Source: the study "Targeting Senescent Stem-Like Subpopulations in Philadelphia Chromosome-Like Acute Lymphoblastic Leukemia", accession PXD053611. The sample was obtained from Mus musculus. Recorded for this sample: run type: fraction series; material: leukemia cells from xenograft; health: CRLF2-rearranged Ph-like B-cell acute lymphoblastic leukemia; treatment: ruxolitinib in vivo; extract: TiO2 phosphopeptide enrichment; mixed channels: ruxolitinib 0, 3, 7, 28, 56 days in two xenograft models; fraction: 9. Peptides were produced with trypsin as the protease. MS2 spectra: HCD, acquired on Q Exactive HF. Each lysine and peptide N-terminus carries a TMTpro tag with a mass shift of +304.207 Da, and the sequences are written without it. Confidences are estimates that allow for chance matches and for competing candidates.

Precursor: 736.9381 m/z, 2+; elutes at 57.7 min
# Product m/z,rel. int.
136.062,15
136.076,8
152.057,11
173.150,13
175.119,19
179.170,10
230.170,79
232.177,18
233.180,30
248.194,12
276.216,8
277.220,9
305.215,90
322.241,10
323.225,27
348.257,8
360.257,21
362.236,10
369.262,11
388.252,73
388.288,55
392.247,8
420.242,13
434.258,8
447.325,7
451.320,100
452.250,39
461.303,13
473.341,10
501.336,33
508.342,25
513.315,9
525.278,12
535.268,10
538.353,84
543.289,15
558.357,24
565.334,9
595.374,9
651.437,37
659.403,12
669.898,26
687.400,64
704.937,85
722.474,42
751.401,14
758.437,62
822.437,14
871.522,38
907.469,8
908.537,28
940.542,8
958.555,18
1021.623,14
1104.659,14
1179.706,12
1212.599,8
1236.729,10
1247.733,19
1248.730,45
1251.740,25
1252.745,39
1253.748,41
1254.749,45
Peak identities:
451.320	y1 +K
538.353	y2 +S
651.437	y3 +L
722.474	y4 +A
908.537	y6 +GE
1021.623	y7 +L
452.250	b1 +M[Oxidation]
565.334	b2 +L
751.401	b4 +GE
822.437	b5 +A
501.336	b2-CH4SO
558.357	b3-CH4SO
687.400	b4-CH4SO
758.437	b5-CH4SO
871.522	b6-CH4SO
958.555	b7-CH4SO
704.937	parent-CH4SO 2+
305.215	whole tag
ID: M[Oxidation]LGEALSK [firm, 99%]
PTMs: oxidation on M1; Molecular formula: C52[13C]14H115N11[15N]4O19S; Theoretical neutral mass: 1471.8565 Da; Mass error: +3.5 ppm; Matched intensity: 47%; Protein: Prohibitin-2 (Phb2, O35129); Residues: 237-244; Taxon: Mus musculus; Precursor neutral mass: 1471.862 Da